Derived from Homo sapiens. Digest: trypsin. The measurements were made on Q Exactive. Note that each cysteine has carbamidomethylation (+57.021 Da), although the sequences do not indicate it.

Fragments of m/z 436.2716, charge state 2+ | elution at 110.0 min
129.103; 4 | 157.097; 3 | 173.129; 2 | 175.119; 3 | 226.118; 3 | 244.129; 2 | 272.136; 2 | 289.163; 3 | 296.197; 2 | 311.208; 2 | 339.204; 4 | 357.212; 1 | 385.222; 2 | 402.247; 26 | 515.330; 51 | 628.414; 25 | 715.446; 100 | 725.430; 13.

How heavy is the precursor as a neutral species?
Neutral mass: 870.529 Da; formula: (m/z − 1.00728) × 2.

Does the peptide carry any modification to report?
Yes, it has carbamylation on the N-terminus.

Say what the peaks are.
175.119 -> y1 +R, 289.163 -> y2 +N, 402.247 -> y3 +L, 515.330 -> y4 +I, 628.414 -> y5 +L, 715.446 -> y6 +S, 157.097 -> b1 +(+43.01)-L, 244.129 -> b2 +S, 357.212 -> b3 +L, 272.136 -> y2-NH3, 385.222 -> y3-NH3, 226.118 -> b2-H2O, 339.204 -> b3-H2O, 129.103 -> a1

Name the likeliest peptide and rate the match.
* (+43.01)-LSLILNR, probability 0.90

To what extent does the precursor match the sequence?
The error is -0.1 ppm relative to the theoretical m/z of 436.2716.

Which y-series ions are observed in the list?
y1, y2, y3, y4, y5 and y6.